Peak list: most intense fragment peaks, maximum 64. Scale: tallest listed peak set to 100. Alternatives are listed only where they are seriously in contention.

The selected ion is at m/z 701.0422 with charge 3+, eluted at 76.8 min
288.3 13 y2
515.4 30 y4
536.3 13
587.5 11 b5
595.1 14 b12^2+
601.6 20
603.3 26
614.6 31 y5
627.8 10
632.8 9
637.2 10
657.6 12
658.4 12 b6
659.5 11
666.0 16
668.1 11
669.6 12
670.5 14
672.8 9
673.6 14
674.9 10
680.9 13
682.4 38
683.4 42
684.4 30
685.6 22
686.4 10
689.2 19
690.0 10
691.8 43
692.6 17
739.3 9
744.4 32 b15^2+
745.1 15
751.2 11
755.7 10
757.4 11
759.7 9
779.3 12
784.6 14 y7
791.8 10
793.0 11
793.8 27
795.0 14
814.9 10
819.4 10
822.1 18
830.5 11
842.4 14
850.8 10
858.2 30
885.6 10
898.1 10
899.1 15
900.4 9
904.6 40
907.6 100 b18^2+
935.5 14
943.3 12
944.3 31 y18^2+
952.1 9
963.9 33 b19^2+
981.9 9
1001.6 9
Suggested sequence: TIENEASGSTVVEAVVNLLR
Conf.: probable
Theoretical neutral mass: 2100.1063 Da
Precursor mass error: -0.7 ppm
Observed mass: 2100.105 Da
Order not shown by the fragments: T1-I2, E3-E5, S7-V12, A14-V15, N17-L18

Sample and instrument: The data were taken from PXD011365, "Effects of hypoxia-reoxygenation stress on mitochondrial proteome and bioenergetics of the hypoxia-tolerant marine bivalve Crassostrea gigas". Biological source: Magallana gigas. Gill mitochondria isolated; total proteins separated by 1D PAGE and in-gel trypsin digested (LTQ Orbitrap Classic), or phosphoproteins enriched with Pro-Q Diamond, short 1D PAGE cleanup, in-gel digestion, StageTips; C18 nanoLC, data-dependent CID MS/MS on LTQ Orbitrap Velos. Sample conditions: material: gill mitochondria. Digest: trypsin. Fragmentation: CID. Fragment m/z values are accurate only to about 0.5.